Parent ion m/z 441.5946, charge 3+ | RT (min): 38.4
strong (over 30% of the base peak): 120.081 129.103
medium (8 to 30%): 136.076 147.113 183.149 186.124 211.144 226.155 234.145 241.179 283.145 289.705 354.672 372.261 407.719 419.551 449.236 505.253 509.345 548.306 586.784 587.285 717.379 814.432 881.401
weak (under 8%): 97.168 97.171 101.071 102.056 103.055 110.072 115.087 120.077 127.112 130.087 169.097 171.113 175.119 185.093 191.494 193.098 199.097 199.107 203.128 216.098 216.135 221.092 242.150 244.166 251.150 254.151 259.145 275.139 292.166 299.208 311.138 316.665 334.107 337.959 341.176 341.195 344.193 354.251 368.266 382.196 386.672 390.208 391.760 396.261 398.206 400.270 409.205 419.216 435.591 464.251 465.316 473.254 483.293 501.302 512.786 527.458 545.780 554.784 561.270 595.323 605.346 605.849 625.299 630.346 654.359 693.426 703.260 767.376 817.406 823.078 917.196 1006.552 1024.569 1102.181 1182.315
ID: LGKPIPSEEPKK (0.99)
Modifications: none
Matched intensity: 30%
Bond coverage: 10 of 11
From protein: Zinc-finger protein at 72D, isoform B (Zn72D, Q86BI3)
Location: 287-298
Protein's organism: Drosophila melanogaster
Interpreted peaks: 129.103 y1-H2O, 407.719 y7++, 814.432 y7, 509.345 b5, 147.113 y1, 372.261 y3, 717.379 y6, 130.087 y1-NH3, 102.056 E immonium, 630.346 y5, 483.293 y4-H2O, 435.591 parent-H2O+++, 368.266 a4, 171.113 b2, 605.346 y11++, 396.261 b4, 1024.569 y9, 242.150 y4-H2O++, 512.786 y9++, 299.208 b3, 354.251 y3-H2O, 501.302 y4, 1006.552 y9-H2O, 693.426 b7
Looks chimeric with: FYKDAM(+15.99)VSQSK (3+), giving 234.145 y2, 311.138 b2, 449.236 y4, 548.306 y5, 625.299 b5, 881.401 y8

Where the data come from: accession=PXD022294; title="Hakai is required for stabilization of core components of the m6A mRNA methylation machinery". Source species: Drosophila melanogaster. Recorded for this sample: strain: S2R+; material: cells; genotype: control knockdown (lacZ dsRNA). The proteins had been digested by trypsin. The instrument in this experiment was Q Exactive Plus; ions were fragmented by HCD.